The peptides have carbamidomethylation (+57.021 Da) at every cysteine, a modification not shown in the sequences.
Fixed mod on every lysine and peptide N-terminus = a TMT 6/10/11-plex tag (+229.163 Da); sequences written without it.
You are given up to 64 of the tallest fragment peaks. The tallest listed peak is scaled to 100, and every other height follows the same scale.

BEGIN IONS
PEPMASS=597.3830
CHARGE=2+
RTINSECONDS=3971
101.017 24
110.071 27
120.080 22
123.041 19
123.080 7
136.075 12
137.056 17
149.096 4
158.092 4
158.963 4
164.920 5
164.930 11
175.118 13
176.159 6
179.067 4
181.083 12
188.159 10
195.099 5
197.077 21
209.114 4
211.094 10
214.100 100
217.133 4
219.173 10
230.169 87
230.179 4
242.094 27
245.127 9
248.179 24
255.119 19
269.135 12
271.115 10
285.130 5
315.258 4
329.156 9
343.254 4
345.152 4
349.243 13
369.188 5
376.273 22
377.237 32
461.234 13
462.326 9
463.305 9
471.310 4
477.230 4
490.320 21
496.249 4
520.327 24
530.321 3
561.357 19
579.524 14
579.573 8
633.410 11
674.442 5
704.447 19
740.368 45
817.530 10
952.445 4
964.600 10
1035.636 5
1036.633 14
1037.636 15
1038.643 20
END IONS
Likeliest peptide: FLALGSK
Certainty: toss-up
Alternative assignments: FIALGSK (toss-up)
Precursor neutral mass: 1192.751 Da
Peak annotations for the leading candidate: 376.273: y1, 463.305: y2, 520.327: y3, 633.410: y4, 704.447: y5, 817.530: y6, 377.237: b1, 490.320: b2, 561.357: b3, 674.442: b4, 349.243: a1, 462.326: a2, 120.080: imm F, 230.169: cleaved tag

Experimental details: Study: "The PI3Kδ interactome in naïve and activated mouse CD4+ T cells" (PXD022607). Sample origin: Mus musculus. The sample: material: CD4+ T cell blasts; extract: streptavidin affinity purification; mixed: p110δ-AviTag vs control pull-down, unstimulated vs TCR-stimulated. The proteins were cleaved with trypsin. Fragment spectra were generated by HCD and measured on Q Exactive Plus.